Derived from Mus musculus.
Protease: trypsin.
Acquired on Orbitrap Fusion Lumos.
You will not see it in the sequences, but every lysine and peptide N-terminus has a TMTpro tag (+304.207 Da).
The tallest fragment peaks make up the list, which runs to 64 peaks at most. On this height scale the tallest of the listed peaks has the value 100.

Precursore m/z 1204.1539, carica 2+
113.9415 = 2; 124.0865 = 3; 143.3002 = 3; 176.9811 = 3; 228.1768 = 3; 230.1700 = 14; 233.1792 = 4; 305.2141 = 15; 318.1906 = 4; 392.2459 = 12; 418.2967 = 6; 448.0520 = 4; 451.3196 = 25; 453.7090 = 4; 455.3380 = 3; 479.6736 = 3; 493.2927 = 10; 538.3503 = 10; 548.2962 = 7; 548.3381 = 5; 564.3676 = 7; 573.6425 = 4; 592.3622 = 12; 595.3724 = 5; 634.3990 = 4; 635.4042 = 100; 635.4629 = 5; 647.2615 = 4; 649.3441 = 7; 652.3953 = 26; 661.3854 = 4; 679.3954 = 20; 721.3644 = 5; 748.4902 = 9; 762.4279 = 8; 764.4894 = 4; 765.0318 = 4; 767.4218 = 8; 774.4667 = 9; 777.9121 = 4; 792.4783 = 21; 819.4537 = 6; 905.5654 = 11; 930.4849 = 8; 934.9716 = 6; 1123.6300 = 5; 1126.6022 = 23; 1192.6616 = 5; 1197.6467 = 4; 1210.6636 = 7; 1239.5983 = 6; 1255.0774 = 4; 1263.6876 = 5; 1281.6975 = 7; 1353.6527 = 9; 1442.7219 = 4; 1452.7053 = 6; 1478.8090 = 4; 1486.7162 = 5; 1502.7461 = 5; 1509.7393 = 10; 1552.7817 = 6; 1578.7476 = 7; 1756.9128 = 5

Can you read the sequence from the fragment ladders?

With a charge of 2+, the precursor at m/z 1204.1539 amounts to 2406.293 Da as a neutral molecule.

y ions read from the C-terminal end; the starting point is water plus a proton (19.018):
y1 451.3196: +432.3018 = K(+304.21)
y2 538.3503: +87.0307 = S
y3 595.3724: +57.0221 = G
y4 652.3953: +57.0229 = G
y5 767.4218: +115.0265 = D
y6 930.4849: +163.0631 = Y
y8 1126.6022: +196.1173 = a gap consistent with P + V
y9 1197.6467: +71.0445 = A
y? 1502.7461: +305.0994 = a gap, not read here
The last y ion falls 904.55 short of MH+, which corresponds to a gap, not read here

With a proton (1.007) as the starting point, the b ladder from the N-terminus reads:
b1 392.2459: +391.2386 = S with the terminal +304.21
b2 493.2927: +101.0468 = T
b3 592.3622: +99.0695 = V
b4 679.3954: +87.0332 = S
b5 792.4783: +113.0829 = L/I
b6 905.5654: +113.0871 = L/I
b? 1123.6300: +218.0646 = a gap consistent with A + M(+15.99), or M + S
b? 1210.6636: +87.0336 = S
b? 1281.6975: +71.0339 = A

Putting the steps together: STVSLL{218.0646}SA{196.1173}YDGGSK. This is not a full sequence. L = Leu or Ile.

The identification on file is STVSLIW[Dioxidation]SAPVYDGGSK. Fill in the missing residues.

218.0646 Da is W[Dioxidation], whose residues add up to 218.069.
196.1173 Da is PV, whose residues add up to 196.121.
Calculated mass 2406.293 Da; observed 2406.293 Da.

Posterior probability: 90%
Assigned peaks:
652.3953: y4
451.3196: y1
1126.6022: y8
792.4783: b5
679.3954: b4
305.2141: intact tag
592.3622: b3
392.2459: b1
905.5654: b6
493.2927: b2
538.3503: y2
774.4667: b5-H2O
930.4849: y6
767.4218: y5
564.3676: a3
1210.6636: b8
1281.6975: b9
1123.6300: b7
595.3724: y3
1263.6876: b9-H2O
1192.6616: b8-H2O
1502.7461: y11
1197.6467: y9
661.3854: b4-H2O